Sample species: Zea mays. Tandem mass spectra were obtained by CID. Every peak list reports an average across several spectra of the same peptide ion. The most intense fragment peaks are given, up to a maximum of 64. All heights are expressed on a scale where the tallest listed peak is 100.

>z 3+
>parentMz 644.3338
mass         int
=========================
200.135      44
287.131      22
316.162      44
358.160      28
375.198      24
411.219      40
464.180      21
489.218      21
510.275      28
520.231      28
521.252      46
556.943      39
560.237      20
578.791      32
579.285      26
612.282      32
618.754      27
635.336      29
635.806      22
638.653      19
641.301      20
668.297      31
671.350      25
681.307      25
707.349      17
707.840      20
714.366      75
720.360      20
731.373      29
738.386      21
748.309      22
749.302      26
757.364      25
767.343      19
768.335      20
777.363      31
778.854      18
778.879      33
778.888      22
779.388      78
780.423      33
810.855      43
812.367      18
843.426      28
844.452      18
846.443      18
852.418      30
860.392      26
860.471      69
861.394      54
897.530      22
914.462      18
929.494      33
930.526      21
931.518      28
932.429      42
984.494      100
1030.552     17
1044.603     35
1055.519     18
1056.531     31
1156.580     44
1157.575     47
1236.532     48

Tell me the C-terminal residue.
Lysine, written K.

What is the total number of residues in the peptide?
19 residues in total.

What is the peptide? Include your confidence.
NLFESAITAGGLHVTEGSK (very high, 99%)

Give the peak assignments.
984.494 [y(10)], 714.366 [y(15)²⁺], 1157.575 [b(12)-NH3], 521.252 [y(5)], 1156.580 [y(12)], 200.135 [a(2)], 578.791 [y(12)²⁺], 852.418 [y(17)²⁺], 635.336 [y(13)²⁺], 843.426 [y(17)-H2O²⁺], 579.285 [y(12)²⁺ iso1], 757.364 [y(7)], 375.198 [b(3)], 778.888 [y(16)²⁺], 287.131 [int. TAGG], 638.653 [precursor-NH3³⁺], 1055.519 [y(11)]